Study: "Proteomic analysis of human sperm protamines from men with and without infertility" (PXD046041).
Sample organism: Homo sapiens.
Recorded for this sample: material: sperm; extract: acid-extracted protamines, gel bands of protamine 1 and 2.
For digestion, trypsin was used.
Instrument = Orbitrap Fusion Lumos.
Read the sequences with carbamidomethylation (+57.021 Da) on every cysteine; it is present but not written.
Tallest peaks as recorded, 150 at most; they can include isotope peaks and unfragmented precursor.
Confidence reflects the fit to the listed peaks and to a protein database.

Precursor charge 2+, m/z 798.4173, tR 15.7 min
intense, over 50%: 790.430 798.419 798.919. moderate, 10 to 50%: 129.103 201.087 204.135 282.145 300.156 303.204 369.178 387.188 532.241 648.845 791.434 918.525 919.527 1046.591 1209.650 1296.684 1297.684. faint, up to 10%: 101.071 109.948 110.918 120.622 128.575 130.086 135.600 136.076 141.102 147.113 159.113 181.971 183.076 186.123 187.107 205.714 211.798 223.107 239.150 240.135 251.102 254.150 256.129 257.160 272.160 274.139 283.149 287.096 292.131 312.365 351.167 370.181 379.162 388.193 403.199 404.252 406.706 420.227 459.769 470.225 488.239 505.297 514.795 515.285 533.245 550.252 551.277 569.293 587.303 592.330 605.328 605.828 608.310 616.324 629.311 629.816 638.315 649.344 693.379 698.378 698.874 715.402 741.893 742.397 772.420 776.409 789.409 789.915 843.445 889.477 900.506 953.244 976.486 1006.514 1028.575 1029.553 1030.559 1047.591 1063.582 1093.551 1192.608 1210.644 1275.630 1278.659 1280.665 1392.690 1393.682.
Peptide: [Acetyl]-ASVSYQKPTSTTVGK
Confidence: 99%
Molecular formula: C69H114N18O25
Calculated monoisotopic mass: 1594.8203 Da
Matched intensity: 88%
Backbone bonds with an ion: 14 of 14
Residues whose order the peaks leave open: none
Fragment ions:
m/z 101.07: Imm-Q
m/z 129.10: y1-H2O
m/z 130.09: y1-NH3
m/z 136.08: Imm-Y
m/z 147.11: y1
m/z 183.08: b2-H2O
m/z 186.12: y2-H2O
m/z 187.11: y2-NH3
m/z 201.09: b2
m/z 204.14: y2
m/z 223.11: internal-SY-CO
m/z 251.10: internal-SY
m/z 256.13: internal-SVS-H2O
m/z 257.16: internal-QK
m/z 272.16: a3
m/z 274.14: internal-SVS
m/z 282.15: b3-H2O
m/z 283.15: b3-H2O isotope
m/z 292.13: internal-YQ
m/z 300.16: b3
m/z 303.20: y3
m/z 369.18: b4-H2O
m/z 370.18: b4-H2O isotope
m/z 379.16: internal-SYQ
m/z 387.19: b4
m/z 388.19: b4 isotope
m/z 404.25: y4
m/z 420.23: internal-YQK
m/z 459.77: y9++
m/z 488.24: internal-PTSTT
m/z 505.30: y5
m/z 514.80: y10-H2O++
m/z 515.29: y10-NH3++
m/z 532.24: b5-H2O
m/z 533.25: b5-H2O isotope
m/z 550.25: b5
m/z 587.30: internal-PTSTTV
m/z 592.33: y6
m/z 605.33: y11++
m/z 605.83: y11++ isotope
m/z 638.32: b12-H2O++
m/z 648.85: y12++
m/z 649.34: y12++ isotope
m/z 693.38: y7
m/z 698.38: y13++
m/z 698.87: y13++ isotope
m/z 741.89: y14++
m/z 742.40: y14++ isotope
m/z 772.42: y8-H2O
m/z 789.41: precursor-H2O++
m/z 789.92: precursor-H2O++ isotope
m/z 790.43: y8
m/z 791.43: y8 isotope
m/z 798.42: precursor++
m/z 798.92: precursor++ isotope
m/z 918.53: y9
m/z 919.53: y9 isotope
m/z 1028.58: y10-H2O
m/z 1029.55: y10-NH3
m/z 1030.56: y10-NH3 isotope
m/z 1046.59: y10
m/z 1047.59: y10 isotope
m/z 1209.65: y11
m/z 1210.64: y11 isotope
m/z 1275.63: b12-H2O
m/z 1296.68: y12
m/z 1297.68: y12 isotope